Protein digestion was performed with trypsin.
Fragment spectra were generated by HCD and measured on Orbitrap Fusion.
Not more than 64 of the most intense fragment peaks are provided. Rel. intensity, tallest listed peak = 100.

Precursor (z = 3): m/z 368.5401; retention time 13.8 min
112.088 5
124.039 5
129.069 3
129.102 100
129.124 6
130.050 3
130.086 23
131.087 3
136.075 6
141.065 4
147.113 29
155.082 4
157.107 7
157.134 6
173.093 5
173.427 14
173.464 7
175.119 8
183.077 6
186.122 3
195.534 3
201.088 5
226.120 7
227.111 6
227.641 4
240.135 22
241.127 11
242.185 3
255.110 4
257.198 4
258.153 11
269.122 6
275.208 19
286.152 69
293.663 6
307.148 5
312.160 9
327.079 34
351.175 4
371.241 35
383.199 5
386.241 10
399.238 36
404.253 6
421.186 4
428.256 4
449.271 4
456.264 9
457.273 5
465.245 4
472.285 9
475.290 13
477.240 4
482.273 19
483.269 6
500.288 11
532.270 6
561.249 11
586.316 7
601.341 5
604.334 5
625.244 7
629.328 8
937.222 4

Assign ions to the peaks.
y(1) 147.113 | y(2) 275.208 | y(3) 404.253 | y(4) 475.290 | y(5) 604.334 | b(2) 286.152 | b(3) 399.238 | b(4) 500.288 | b(5) 629.328 | y(1)-H2O 129.102 | y(1)-NH3 130.086 | y(2)-H2O 257.198 | y(3)-H2O 386.241 | y(4)-H2O 457.273 | y(5)-H2O 586.316 | y(5)-H2O²⁺ 293.663 | b(2)-NH3 269.122 | b(4)-H2O 482.273 | a(2) 258.153 | a(3) 371.241 | EA-CO internal 173.093 | EA-H2O internal 183.077 | EA internal 201.088 | imm(R-NH3) 112.088

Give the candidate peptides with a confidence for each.
RELTEAEKK
Match confidence: 99%

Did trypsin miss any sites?
2 altogether: after R1 and K8.